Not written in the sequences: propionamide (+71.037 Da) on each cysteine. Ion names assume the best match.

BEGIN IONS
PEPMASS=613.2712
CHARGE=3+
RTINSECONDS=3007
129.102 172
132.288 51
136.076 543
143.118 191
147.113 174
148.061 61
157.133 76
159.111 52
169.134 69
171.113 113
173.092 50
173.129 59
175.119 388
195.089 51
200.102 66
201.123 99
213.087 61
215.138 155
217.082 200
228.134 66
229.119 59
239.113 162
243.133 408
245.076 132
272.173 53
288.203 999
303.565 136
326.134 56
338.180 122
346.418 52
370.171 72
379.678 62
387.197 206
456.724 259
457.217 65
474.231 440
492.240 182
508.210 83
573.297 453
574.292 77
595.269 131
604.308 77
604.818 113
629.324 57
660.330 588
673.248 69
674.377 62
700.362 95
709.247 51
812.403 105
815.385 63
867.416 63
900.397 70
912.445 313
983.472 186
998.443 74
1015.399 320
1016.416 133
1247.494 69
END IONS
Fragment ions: y1 +R at 175.12; y3 +PD at 387.20; y4 +S at 474.23; y5 +V at 573.30; y6 +S at 660.33; b2 +DE at 245.08; b6 at 673.25; b8 +IN at 900.40; b9 +D at 1015.40; b9++ at 508.21; y3-NH3 at 370.17; b11-H2O at 1247.49; a2 at 217.08; internal HSI at 338.18; Y immonium at 136.08
Call: DEFGHSINDYSVSPDR
Chance of being right: 0.99
Precursor error: +0.2 ppm
Matched intensity: 40%
Backbone bonds with an ion: 9 of 15
Organism: Bos taurus
Observed mass: 1836.792 Da
Residues whose order the peaks leave open: D1-E2, F3-S6, I7-N8, P14-D15

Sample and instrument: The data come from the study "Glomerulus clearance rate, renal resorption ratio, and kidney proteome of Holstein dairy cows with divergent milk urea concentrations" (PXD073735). The sample under study is from Bos taurus. Conditions of this sample: strain: German Holstein; material: kidney cortex and medulla; medium: total mixed ration, 15% crude protein. Digestion enzyme: trypsin. Acquired on Q Exactive HF.